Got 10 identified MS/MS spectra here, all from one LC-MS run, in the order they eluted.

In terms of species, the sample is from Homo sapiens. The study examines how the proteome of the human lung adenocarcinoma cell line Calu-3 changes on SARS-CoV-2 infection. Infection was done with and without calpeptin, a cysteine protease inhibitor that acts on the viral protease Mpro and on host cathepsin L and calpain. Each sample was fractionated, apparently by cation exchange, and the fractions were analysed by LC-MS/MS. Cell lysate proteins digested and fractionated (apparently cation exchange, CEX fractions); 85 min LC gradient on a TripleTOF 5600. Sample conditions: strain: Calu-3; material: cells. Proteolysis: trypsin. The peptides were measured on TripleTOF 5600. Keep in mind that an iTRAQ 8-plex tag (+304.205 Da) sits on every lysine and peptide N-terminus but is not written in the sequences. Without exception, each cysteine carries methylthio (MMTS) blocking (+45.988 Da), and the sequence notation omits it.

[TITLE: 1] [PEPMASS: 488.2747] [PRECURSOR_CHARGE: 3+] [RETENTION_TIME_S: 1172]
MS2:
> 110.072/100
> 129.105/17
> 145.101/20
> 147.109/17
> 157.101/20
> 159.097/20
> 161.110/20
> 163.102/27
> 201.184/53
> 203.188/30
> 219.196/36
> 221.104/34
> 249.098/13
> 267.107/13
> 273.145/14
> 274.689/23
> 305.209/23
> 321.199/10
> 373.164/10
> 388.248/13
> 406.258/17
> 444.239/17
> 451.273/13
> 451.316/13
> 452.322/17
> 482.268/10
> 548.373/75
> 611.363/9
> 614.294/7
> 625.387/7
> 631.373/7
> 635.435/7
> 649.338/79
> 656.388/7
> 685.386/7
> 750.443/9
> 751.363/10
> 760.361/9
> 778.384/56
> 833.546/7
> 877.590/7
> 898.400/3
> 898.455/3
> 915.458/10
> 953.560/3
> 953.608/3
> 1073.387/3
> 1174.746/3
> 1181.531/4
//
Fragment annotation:
110.07: imm. H
249.10: internal EH-H2O
267.11: internal EH
274.69: y2²⁺
305.21: tag ion
406.26: b1
451.32: y1
482.27: prec-H2O³⁺
548.37: y2
649.34: b3
778.38: b4
915.46: b5
Possible identities:
#1 TQDEHPK (confidence 0.90)

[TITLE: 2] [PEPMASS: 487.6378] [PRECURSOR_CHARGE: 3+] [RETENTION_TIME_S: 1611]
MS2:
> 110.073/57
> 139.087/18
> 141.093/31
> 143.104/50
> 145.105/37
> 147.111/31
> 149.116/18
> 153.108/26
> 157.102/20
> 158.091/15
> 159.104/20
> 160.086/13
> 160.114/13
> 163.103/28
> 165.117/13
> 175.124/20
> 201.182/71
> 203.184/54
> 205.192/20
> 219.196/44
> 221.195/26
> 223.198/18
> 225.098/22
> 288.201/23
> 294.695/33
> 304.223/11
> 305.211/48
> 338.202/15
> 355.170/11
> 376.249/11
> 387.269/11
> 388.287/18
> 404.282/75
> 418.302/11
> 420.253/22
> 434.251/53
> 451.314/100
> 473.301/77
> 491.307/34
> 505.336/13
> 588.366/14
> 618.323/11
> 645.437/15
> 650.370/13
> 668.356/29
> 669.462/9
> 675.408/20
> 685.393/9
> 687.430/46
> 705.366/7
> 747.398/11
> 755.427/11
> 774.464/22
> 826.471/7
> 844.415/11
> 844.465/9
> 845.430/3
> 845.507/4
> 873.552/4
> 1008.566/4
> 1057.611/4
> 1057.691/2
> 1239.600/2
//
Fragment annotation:
110.07: imm. H
294.70: y2²⁺
305.21: tag ion
338.20: y3²⁺
404.28: b1
451.31: y1
473.30: b2-H2O
491.31: b2
588.37: b3
675.41: y3
687.43: b4
774.46: y4
873.55: y5
1057.61: y7
Possible identities:
#1 VSPVVSHK (confidence 0.99)

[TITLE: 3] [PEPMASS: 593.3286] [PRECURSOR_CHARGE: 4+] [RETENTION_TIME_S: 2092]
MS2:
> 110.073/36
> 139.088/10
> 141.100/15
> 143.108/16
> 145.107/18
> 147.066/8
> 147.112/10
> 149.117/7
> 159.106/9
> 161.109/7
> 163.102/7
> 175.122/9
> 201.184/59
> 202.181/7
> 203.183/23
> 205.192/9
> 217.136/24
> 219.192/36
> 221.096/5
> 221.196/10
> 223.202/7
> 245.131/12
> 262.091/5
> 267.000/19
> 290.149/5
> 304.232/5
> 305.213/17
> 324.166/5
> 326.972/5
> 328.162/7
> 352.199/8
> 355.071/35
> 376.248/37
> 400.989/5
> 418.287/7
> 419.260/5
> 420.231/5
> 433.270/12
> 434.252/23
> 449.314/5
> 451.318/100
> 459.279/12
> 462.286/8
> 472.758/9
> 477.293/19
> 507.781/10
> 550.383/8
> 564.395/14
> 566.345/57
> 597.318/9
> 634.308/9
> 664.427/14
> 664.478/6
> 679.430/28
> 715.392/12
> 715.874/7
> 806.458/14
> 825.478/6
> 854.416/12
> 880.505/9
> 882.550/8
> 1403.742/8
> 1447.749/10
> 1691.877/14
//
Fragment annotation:
305.21: tag ion
376.25: b1
451.32: y1
462.29: y5²⁺
477.29: b2
566.35: y2
679.43: y3
715.87: b11-NH3²⁺
1447.75: b11
1691.88: b13
Possible identities:
#1 ATPM[Oxidation]PSRPSTTPFIDK (confidence 0.90)

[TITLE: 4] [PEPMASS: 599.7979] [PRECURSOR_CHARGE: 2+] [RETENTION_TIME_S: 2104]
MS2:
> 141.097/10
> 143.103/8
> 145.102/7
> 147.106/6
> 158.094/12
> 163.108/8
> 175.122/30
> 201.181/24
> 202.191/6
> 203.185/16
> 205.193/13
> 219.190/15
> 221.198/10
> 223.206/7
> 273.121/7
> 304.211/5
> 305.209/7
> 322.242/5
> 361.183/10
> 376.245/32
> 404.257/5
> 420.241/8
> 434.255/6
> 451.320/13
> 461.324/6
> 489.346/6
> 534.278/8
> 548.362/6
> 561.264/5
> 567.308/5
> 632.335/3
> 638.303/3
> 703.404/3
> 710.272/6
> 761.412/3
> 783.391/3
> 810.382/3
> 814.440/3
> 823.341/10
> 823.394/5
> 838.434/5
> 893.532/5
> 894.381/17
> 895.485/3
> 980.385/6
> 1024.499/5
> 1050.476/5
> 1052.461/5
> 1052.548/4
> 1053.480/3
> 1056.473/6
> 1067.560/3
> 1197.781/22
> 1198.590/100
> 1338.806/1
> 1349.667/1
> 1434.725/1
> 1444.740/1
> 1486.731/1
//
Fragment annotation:
158.09: y1-NH3
175.12: y1
273.12: y2-NH3
361.18: y3
376.25: b1
561.26: y5
710.27: y6
823.34: y7
1198.59: prec
Possible identities:
#1 ALCAEADR (confidence 0.98)

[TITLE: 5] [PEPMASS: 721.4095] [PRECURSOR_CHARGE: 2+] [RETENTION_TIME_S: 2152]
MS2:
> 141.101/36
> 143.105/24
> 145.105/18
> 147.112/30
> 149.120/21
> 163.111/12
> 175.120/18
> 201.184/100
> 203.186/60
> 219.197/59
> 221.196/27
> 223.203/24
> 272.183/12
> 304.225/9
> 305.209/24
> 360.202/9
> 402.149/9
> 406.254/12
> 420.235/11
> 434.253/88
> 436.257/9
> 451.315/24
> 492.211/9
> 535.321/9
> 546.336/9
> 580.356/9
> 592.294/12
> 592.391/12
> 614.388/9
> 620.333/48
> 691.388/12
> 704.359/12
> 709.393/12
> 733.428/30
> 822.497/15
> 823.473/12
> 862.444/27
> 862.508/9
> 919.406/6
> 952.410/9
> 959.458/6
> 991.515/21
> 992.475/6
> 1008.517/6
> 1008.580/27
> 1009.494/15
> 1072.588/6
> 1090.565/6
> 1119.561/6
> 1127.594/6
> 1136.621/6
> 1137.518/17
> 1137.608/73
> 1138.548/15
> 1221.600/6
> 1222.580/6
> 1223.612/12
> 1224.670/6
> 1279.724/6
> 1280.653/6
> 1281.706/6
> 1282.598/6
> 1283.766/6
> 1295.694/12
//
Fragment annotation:
436.26: b1
451.32: y1
580.36: y2
620.33: b3
691.39: y3-H2O
709.39: y3
733.43: b4
822.50: y4
991.52: b6
Possible identities:
#1 MPSIEEK (confidence 0.95)

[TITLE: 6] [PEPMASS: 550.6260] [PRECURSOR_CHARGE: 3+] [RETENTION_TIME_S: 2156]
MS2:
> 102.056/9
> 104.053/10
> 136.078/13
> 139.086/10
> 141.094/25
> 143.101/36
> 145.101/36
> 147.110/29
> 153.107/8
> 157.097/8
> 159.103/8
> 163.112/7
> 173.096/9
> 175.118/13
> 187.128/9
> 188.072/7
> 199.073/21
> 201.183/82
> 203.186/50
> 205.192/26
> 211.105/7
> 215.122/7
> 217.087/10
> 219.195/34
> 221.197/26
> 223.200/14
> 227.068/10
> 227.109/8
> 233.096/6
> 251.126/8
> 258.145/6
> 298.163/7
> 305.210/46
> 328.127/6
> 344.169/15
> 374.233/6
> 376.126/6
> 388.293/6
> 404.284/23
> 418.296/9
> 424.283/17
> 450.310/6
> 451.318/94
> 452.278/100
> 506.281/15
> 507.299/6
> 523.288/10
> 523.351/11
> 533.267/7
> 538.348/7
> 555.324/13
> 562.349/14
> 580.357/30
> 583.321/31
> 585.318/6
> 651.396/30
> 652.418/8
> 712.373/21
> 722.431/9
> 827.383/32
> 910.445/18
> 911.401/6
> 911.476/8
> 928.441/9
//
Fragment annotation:
102.06: imm. E
104.05: imm. M
305.21: tag ion
424.28: a1
451.32: y1
452.28: b1
555.32: a2
562.35: y2-H2O
580.36: y2
583.32: b2
651.40: y3
712.37: b3
722.43: y4
827.38: b4
910.45: b5-H2O
928.44: b5
Possible identities:
#1 FMEDTAAEK (confidence 0.99)

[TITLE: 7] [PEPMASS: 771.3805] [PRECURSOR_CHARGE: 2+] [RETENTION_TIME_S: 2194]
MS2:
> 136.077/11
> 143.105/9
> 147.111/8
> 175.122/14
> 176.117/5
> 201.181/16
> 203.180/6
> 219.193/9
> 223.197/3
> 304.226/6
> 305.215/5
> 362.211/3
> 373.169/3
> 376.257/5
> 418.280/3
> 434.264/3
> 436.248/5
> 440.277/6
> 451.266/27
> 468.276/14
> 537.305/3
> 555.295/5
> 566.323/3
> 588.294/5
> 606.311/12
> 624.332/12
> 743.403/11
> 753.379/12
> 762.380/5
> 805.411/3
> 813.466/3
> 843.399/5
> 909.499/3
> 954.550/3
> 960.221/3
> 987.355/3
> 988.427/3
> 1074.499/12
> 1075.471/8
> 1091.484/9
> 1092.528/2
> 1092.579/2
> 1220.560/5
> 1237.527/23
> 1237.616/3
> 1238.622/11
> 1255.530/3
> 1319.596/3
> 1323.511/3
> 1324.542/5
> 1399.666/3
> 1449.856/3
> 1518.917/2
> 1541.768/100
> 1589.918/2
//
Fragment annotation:
136.08: imm. Y
305.22: tag ion
440.28: a1
451.27: y3
468.28: b1
762.38: prec-H2O²⁺
843.40: y6
1091.48: b7
1237.53: b8-NH3
Possible identities:
#1 YSGSYNDYLR (confidence 0.90)

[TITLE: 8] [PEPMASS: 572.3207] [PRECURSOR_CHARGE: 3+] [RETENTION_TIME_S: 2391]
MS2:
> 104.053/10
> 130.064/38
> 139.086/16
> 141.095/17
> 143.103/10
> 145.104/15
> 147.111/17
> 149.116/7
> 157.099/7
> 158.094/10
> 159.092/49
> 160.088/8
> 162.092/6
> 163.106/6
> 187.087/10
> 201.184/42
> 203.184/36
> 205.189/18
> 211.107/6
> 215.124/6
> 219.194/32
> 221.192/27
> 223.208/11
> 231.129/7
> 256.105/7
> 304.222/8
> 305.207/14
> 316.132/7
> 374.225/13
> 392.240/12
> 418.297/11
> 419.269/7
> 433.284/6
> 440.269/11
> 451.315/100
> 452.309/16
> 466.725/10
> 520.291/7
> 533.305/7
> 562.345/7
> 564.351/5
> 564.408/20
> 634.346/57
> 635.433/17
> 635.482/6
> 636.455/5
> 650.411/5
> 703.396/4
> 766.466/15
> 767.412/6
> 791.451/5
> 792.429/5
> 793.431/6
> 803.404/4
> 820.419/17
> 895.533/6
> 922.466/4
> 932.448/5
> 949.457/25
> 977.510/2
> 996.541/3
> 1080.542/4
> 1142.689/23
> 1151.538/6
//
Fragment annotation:
104.05: imm. M
159.09: imm. W
392.24: b1
451.32: y1
520.29: b2
564.41: y2
634.35: b3
635.43: y3
766.47: y4
792.43: a4
803.40: b4-NH3
820.42: b4
895.53: y5
932.45: b5-NH3
949.46: b5
1151.54: b7
Possible identities:
#1 SQNWEMAIK (confidence 0.99)

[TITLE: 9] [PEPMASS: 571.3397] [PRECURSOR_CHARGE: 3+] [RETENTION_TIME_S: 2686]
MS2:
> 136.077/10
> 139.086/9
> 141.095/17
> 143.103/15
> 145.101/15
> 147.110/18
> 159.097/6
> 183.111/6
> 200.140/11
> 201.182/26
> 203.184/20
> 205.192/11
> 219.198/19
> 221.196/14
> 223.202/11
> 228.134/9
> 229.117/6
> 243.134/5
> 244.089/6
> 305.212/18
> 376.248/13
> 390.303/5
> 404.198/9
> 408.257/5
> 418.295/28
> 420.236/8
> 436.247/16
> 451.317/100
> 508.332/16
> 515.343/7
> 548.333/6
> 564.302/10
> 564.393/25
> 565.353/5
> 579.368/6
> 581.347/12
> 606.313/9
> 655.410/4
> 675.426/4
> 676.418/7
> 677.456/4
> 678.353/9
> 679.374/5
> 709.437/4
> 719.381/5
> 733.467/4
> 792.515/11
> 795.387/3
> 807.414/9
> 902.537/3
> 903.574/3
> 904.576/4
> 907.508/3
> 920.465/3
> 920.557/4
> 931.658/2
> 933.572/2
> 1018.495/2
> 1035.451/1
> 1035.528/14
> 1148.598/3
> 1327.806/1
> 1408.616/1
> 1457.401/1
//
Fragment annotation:
305.21: tag ion
408.26: a1
436.25: b1
451.32: y1
564.30: b2
564.39: y2
678.35: b3
792.52: y4
920.47: b5
1018.50: b6-NH3
1035.53: b6
1148.60: b7
Possible identities:
#1 MQNELDILK (confidence 0.90)

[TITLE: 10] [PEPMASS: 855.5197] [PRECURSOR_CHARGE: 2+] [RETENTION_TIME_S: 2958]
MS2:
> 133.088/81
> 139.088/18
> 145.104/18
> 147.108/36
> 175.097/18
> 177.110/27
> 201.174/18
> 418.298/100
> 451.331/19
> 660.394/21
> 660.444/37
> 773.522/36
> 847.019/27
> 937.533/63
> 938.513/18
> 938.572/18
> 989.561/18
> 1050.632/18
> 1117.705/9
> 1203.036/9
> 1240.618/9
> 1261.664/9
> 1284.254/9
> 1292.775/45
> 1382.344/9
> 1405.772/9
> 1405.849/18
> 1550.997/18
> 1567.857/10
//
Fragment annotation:
418.30: b1
773.52: b4
847.02: prec-NH3²⁺
937.53: y5
1050.63: y6
1292.78: y8
Possible identities:
#1 IIELPFQNK (confidence 0.85)